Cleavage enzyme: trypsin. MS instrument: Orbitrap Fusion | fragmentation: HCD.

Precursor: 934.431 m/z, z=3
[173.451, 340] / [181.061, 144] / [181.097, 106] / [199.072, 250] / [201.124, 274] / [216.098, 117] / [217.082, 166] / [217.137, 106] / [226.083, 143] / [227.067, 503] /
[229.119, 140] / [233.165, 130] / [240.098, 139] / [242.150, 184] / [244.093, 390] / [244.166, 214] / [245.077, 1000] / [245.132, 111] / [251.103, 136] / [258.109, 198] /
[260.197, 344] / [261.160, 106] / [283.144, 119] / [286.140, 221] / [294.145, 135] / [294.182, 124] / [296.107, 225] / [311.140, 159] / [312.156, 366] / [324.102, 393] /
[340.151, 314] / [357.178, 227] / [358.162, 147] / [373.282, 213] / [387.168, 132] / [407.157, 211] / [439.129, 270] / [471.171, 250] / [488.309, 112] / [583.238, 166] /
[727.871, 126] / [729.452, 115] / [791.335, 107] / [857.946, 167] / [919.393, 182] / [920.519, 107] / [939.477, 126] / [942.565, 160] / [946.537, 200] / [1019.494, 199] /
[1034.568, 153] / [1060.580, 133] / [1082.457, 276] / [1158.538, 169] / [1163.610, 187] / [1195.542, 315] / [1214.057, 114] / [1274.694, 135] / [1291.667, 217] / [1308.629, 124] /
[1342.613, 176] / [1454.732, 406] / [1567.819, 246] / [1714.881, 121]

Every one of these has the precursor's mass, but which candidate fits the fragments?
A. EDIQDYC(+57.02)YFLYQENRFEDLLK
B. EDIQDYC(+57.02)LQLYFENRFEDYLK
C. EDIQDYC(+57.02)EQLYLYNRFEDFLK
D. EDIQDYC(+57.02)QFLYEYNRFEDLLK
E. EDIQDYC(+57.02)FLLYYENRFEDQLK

Option A. How many b and y ions match? 17 for A, 6 for B, 6 for C, 10 for D and 6 for E.

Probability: 99%
Peak annotations: 260.197 y2 | 373.282 y3 | 488.309 y4 | 920.519 y7 | 1034.568 y8 | 1163.610 y9 | 1291.667 y10 | 1454.732 y11 | 727.871 y11++ | 1567.819 y12 | 1714.881 y13 | 857.946 y13++ | 939.477 y14++ | 1019.494 y15++ | 1158.538 y17++ | 245.077 b2 | 358.162 b3 | 1214.057 y18-NH3++ | 227.067 b2-H2O | 340.151 b3-H2O | 583.238 b5-H2O | 217.082 a2 | 357.178 int(DIQ) | 407.157 int(QDY) | 439.129 int(DYC(+57.02)) | 471.171 int(C(+57.02)YF)